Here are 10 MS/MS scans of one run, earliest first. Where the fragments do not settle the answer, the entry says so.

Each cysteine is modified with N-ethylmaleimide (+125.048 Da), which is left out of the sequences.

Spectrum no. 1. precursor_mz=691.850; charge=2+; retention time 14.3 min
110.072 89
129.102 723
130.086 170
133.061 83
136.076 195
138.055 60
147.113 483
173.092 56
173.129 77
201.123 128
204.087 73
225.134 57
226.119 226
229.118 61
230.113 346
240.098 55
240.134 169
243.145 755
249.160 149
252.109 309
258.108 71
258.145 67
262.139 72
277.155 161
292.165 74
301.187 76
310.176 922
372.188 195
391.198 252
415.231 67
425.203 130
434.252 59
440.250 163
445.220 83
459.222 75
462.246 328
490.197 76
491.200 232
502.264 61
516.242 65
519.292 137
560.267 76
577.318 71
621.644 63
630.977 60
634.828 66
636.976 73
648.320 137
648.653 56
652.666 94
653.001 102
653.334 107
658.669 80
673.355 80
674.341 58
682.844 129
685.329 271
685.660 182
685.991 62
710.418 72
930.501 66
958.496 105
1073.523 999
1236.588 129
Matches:
1) TREEK(gg)TVDYK: 70%
Explained peaks:
110.072 89 unknown
129.102 723 y(1)-H2O
130.086 170 y(1)-NH3
133.061 83 unknown
136.076 195 imm. Y
138.055 60 unknown
147.113 483 y(1)
173.092 56 unknown
173.129 77 unknown
201.123 128 unknown
204.087 73 unknown
225.134 57 unknown
226.119 226 unknown
229.118 61 unknown
230.113 346 unknown
240.098 55 unknown
240.134 169 unknown
243.145 755 unknown
249.160 149 unknown
252.109 309 unknown
258.108 71 unknown
258.145 67 unknown
262.139 72 unknown
277.155 161 unknown
292.165 74 y(2)-H2O
301.187 76 unknown
310.176 922 y(2)
372.188 195 unknown
391.198 252 unknown
415.231 67 unknown
425.203 130 y(3)
434.252 59 unknown
440.250 163 unknown
445.220 83 unknown
459.222 75 unknown
462.246 328 unknown
490.197 76 unknown
491.200 232 unknown
502.264 61 unknown
516.242 65 b(4)
519.292 137 unknown
560.267 76 unknown
577.318 71 unknown
621.644 63 unknown
630.977 60 unknown
634.828 66 unknown
636.976 73 unknown
648.320 137 unknown
648.653 56 unknown
652.666 94 unknown
653.001 102 unknown
653.334 107 unknown
658.669 80 unknown
673.355 80 unknown
674.341 58 unknown
682.844 129 p-H2O^2
685.329 271 unknown
685.660 182 unknown
685.991 62 unknown
710.418 72 unknown
930.501 66 a(7)
958.496 105 b(7)
1073.523 999 b(8)
1236.588 129 b(9)

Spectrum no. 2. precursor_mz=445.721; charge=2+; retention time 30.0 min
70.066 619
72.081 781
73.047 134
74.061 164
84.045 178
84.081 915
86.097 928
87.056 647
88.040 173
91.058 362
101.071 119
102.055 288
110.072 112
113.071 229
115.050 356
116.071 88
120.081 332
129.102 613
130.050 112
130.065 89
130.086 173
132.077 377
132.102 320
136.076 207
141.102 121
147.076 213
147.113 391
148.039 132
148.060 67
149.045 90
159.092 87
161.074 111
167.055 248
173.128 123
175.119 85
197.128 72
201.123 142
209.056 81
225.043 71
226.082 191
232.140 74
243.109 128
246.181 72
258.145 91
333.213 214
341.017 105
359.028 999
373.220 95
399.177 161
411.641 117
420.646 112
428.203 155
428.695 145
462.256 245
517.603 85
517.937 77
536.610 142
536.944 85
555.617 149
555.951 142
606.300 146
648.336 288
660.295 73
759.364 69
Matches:
1) NQWESVK: 90%
Order not fixed by the main ion series: N1-Q2
Explained peaks:
70.066 619 unknown
72.081 781 imm. V
73.047 134 unknown
74.061 164 unknown
84.045 178 imm. E-H2O
84.081 915 imm. K-NH3
86.097 928 unknown
87.056 647 a(1)
88.040 173 unknown
91.058 362 unknown
101.071 119 imm. Q
102.055 288 imm. E
110.072 112 unknown
113.071 229 unknown
115.050 356 unknown
116.071 88 unknown
120.081 332 unknown
129.102 613 y(1)-H2O
130.050 112 unknown
130.065 89 unknown
130.086 173 y(1)-NH3
132.077 377 unknown
132.102 320 unknown
136.076 207 unknown
141.102 121 unknown
147.076 213 unknown
147.113 391 y(1)
148.039 132 unknown
148.060 67 unknown
149.045 90 unknown
159.092 87 imm. W
161.074 111 unknown
167.055 248 unknown
173.128 123 unknown
175.119 85 unknown
197.128 72 unknown
201.123 142 unknown
209.056 81 unknown
225.043 71 unknown
226.082 191 b(2)-NH3
232.140 74 unknown
243.109 128 b(2)
246.181 72 y(2)
258.145 91 unknown
333.213 214 y(3)
341.017 105 unknown
359.028 999 unknown
373.220 95 unknown
399.177 161 unknown
411.641 117 unknown
420.646 112 unknown
428.203 155 unknown
428.695 145 unknown
462.256 245 y(4)
517.603 85 unknown
517.937 77 unknown
536.610 142 unknown
536.944 85 unknown
555.617 149 unknown
555.951 142 unknown
606.300 146 unknown
648.336 288 y(5)
660.295 73 unknown
759.364 69 y(6)-NH3

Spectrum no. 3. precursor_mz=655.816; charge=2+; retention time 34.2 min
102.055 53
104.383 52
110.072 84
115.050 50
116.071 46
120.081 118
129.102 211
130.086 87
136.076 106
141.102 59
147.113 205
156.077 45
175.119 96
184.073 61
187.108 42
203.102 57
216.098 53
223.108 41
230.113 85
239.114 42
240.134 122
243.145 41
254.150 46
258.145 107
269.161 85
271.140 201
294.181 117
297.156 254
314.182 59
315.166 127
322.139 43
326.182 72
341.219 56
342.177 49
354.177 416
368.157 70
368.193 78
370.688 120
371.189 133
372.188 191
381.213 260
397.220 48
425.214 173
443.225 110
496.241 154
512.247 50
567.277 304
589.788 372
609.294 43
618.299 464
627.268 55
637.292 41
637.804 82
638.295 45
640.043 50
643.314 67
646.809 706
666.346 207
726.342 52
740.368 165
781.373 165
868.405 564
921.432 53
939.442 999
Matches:
1) EK(gg)ASDVADSFK: 99%
Order not fixed by the main ion series: E1-K2
Explained peaks:
102.055 53 a(1)
104.383 52 unknown
110.072 84 unknown
115.050 50 unknown
116.071 46 unknown
120.081 118 imm. F
129.102 211 y(1)-H2O
130.086 87 y(1)-NH3
136.076 106 unknown
141.102 59 unknown
147.113 205 y(1)
156.077 45 unknown
175.119 96 unknown
184.073 61 unknown
187.108 42 unknown
203.102 57 unknown
216.098 53 unknown
223.108 41 unknown
230.113 85 unknown
239.114 42 unknown
240.134 122 unknown
243.145 41 unknown
254.150 46 unknown
258.145 107 unknown
269.161 85 unknown
271.140 201 unknown
294.181 117 y(2)
297.156 254 unknown
314.182 59 internal-K(gg)A
315.166 127 unknown
322.139 43 unknown
326.182 72 unknown
341.219 56 unknown
342.177 49 unknown
354.177 416 b(2)-H2O
368.157 70 unknown
368.193 78 unknown
370.688 120 unknown
371.189 133 unknown
372.188 191 b(2)
381.213 260 y(3)
397.220 48 unknown
425.214 173 b(3)-H2O
443.225 110 b(3)
496.241 154 y(4)
512.247 50 b(4)-H2O
567.277 304 y(5)
589.788 372 unknown
609.294 43 unknown
618.299 464 unknown
627.268 55 b(5)-H2O
637.292 41 unknown
637.804 82 unknown
638.295 45 unknown
640.043 50 unknown
643.314 67 unknown
646.809 706 p-H2O^2
666.346 207 y(6)
726.342 52 b(6)-H2O
740.368 165 unknown
781.373 165 y(7)
868.405 564 y(8)
921.432 53 y(9)-H2O
939.442 999 y(9)

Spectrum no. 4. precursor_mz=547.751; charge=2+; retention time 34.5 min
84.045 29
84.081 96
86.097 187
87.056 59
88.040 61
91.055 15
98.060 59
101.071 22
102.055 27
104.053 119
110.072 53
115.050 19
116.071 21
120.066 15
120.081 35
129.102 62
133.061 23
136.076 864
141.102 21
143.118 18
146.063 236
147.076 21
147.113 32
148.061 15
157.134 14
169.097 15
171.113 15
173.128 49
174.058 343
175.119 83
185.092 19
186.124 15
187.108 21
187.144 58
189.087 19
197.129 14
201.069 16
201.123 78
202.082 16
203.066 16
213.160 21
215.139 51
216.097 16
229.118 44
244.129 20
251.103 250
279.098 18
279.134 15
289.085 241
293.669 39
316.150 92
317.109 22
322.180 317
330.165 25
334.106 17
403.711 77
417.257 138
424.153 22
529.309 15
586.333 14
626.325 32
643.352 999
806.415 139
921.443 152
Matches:
1) (ac)-MDYPEK(gg)R: 70%
Explained peaks:
84.045 29 imm. E-H2O
84.081 96 unknown
86.097 187 unknown
87.056 59 unknown
88.040 61 imm. D
91.055 15 unknown
98.060 59 unknown
101.071 22 unknown
102.055 27 imm. E
104.053 119 imm. M
110.072 53 unknown
115.050 19 unknown
116.071 21 unknown
120.066 15 unknown
120.081 35 unknown
129.102 62 unknown
133.061 23 unknown
136.076 864 imm. Y
141.102 21 unknown
143.118 18 unknown
146.063 236 a(1)
147.076 21 unknown
147.113 32 unknown
148.061 15 unknown
157.134 14 unknown
169.097 15 unknown
171.113 15 unknown
173.128 49 unknown
174.058 343 b(1)
175.119 83 y(1)
185.092 19 unknown
186.124 15 unknown
187.108 21 unknown
187.144 58 unknown
189.087 19 unknown
197.129 14 unknown
201.069 16 unknown
201.123 78 unknown
202.082 16 unknown
203.066 16 unknown
213.160 21 unknown
215.139 51 unknown
216.097 16 unknown
229.118 44 unknown
244.129 20 unknown
251.103 250 internal-DY-CO
279.098 18 internal-DY
279.134 15 unknown
289.085 241 b(2)
293.669 39 unknown
316.150 92 unknown
317.109 22 unknown
322.180 317 y(4)^2
330.165 25 unknown
334.106 17 unknown
403.711 77 y(5)^2
417.257 138 y(2)
424.153 22 a(3)
529.309 15 unknown
586.333 14 unknown
626.325 32 y(4)-NH3
643.352 999 y(4)
806.415 139 y(5)
921.443 152 y(6)

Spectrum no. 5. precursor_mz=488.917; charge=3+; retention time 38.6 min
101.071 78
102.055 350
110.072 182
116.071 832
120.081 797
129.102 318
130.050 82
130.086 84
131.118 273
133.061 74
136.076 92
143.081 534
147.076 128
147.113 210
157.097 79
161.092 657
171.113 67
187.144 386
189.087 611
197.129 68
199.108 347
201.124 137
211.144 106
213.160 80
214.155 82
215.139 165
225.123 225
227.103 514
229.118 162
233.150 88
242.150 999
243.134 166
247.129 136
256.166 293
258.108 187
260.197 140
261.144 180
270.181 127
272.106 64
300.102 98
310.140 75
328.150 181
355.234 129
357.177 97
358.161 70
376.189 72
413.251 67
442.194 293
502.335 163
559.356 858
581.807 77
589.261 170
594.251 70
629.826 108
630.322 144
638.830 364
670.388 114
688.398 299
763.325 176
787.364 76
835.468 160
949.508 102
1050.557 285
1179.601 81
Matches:
1) STPETNFEGK(gg)IK: 99%
Order not fixed by the main ion series: S1-T2
Explained peaks:
101.071 78 unknown
102.055 350 imm. E
110.072 182 unknown
116.071 832 unknown
120.081 797 imm. F
129.102 318 y(1)-H2O
130.050 82 unknown
130.086 84 y(1)-NH3
131.118 273 unknown
133.061 74 unknown
136.076 92 unknown
143.081 534 unknown
147.076 128 unknown
147.113 210 y(1)
157.097 79 unknown
161.092 657 a(2)
171.113 67 unknown
187.144 386 unknown
189.087 611 b(2)
197.129 68 unknown
199.108 347 unknown
201.124 137 unknown
211.144 106 unknown
213.160 80 unknown
214.155 82 unknown
215.139 165 unknown
225.123 225 unknown
227.103 514 unknown
229.118 162 unknown
233.150 88 unknown
242.150 999 unknown
243.134 166 unknown
247.129 136 unknown
256.166 293 unknown
258.108 187 unknown
260.197 140 y(2)
261.144 180 unknown
270.181 127 unknown
272.106 64 unknown
300.102 98 unknown
310.140 75 internal-TPE-H2O
328.150 181 internal-TPE
355.234 129 unknown
357.177 97 unknown
358.161 70 unknown
376.189 72 unknown
413.251 67 internal-GK(gg)I
442.194 293 internal-PETN
502.335 163 y(3)
559.356 858 y(4)
581.807 77 unknown
589.261 170 internal-PETNF
594.251 70 unknown
629.826 108 y(10)-H2O^2
630.322 144 y(10)-NH3^2
638.830 364 y(10)^2
670.388 114 y(5)-H2O
688.398 299 y(5)
763.325 176 unknown
787.364 76 unknown
835.468 160 y(6)
949.508 102 y(7)
1050.557 285 y(8)
1179.601 81 y(9)

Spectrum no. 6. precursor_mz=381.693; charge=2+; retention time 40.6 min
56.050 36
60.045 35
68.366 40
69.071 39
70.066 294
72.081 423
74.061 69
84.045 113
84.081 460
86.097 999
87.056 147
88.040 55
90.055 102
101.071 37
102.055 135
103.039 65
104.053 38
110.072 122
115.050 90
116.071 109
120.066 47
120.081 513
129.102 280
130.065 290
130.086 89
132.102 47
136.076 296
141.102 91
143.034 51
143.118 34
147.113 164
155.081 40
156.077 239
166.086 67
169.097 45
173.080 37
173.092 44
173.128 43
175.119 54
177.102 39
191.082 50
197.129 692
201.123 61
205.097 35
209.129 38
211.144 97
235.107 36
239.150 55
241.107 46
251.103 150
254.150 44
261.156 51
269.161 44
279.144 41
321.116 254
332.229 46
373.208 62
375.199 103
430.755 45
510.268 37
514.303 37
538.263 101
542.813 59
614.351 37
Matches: no confident match

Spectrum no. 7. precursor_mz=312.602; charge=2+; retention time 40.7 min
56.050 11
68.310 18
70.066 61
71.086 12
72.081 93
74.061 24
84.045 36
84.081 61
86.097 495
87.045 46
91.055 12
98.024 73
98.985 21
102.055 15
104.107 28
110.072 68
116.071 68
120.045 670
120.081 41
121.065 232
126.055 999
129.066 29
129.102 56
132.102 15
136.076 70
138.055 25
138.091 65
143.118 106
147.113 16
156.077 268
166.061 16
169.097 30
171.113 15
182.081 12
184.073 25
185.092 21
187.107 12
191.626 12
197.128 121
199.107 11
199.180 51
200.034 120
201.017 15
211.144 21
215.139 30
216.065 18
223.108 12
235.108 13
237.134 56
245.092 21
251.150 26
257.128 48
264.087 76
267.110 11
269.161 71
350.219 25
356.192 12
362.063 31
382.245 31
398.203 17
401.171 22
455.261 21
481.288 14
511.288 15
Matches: unknown

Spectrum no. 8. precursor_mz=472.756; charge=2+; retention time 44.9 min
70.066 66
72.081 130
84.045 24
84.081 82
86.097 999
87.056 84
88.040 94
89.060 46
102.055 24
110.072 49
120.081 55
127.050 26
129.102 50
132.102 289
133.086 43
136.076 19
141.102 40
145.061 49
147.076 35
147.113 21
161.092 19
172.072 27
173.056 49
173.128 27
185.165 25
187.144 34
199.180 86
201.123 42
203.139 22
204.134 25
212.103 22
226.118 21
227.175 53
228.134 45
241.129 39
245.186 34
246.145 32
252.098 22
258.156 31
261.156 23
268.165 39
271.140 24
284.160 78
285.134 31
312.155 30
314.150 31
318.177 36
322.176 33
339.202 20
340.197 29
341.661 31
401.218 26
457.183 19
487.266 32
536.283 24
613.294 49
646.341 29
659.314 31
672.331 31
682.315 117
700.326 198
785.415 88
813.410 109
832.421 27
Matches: no peptide assigned

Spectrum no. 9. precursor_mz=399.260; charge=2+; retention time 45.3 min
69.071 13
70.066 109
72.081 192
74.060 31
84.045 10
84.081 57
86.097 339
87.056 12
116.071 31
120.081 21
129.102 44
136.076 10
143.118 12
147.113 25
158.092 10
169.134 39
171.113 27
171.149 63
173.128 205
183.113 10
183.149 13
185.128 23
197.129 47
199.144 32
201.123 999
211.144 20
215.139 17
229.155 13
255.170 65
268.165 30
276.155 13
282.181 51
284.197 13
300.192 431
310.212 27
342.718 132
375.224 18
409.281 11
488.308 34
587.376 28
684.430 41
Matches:
1) IPVIVEK: 95%
Order not fixed by the main ion series: none
Explained peaks:
69.071 13 unknown
70.066 109 imm. P
72.081 192 imm. V
74.060 31 unknown
84.045 10 imm. E-H2O
84.081 57 imm. K-NH3
86.097 339 imm. L/I
87.056 12 unknown
116.071 31 unknown
120.081 21 unknown
129.102 44 y(1)-H2O
136.076 10 unknown
143.118 12 unknown
147.113 25 y(1)
158.092 10 unknown
169.134 39 unknown
171.113 27 unknown
171.149 63 unknown
173.128 205 unknown
183.113 10 unknown
183.149 13 a(2)
185.128 23 unknown
197.129 47 unknown
199.144 32 unknown
201.123 999 unknown
211.144 20 b(2)
215.139 17 unknown
229.155 13 unknown
255.170 65 unknown
268.165 30 unknown
276.155 13 y(2)
282.181 51 unknown
284.197 13 unknown
300.192 431 unknown
310.212 27 b(3)
342.718 132 y(6)^2
375.224 18 y(3)
409.281 11 internal-PVIV
488.308 34 y(4)
587.376 28 y(5)
684.430 41 y(6)

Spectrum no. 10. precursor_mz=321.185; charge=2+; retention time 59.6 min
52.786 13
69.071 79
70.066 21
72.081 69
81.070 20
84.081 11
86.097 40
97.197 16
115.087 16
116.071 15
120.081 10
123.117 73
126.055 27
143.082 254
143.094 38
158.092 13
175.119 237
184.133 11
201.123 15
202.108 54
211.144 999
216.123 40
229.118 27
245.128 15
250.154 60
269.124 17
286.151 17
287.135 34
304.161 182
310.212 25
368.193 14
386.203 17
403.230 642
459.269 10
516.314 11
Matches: none found

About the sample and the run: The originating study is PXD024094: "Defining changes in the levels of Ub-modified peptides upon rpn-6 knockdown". Organism of origin: Caenorhabditis elegans. Study of how proteasome loss changes ubiquitinated peptides in young adult Caenorhabditis elegans. Day-5 adult worms were fed control vector RNAi or rpn-6 RNAi, and diGly-modified peptides were enriched and quantified label-free. Recorded for this sample: material: whole worms; genotype: wild type; time: day 5 of adulthood; extract: diGly (K-ε-GG) peptide enrichment; treatment: vector RNAi (control). Proteolysis: trypsin. Run on Q Exactive HF, fragmented with HCD.